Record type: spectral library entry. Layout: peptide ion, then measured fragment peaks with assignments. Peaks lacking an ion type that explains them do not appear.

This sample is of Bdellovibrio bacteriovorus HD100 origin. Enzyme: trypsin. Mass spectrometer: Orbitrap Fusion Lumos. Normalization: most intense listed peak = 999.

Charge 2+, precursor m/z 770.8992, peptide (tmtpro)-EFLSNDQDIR
	175.119=139 y1
	271.176=49 y2-NH3
	288.203=999 y2
	305.214=34 cleaved tag
	386.202=21 y3-NH3
	403.229=33 y3
	406.261=44 a1
	434.257=193 b1
	514.260=34 y4-NH3
	531.288=383 y4
	553.328=27 a2
	581.324=164 b2
	646.311=36 y5
	666.414=29 a3
	694.410=161 b3
	760.359=23 y6
	761.896=34 prec-H2O++
	762.385=39 prec-NH3++
	781.444=66 b4
	847.388=83 y7
	895.481=45 b5
	960.471=62 y8
	1010.510=151 b6
	1107.542=187 y9
	1236.573=47 b8-NH3
	1253.596=247 b8
Match confidence: confident, 99%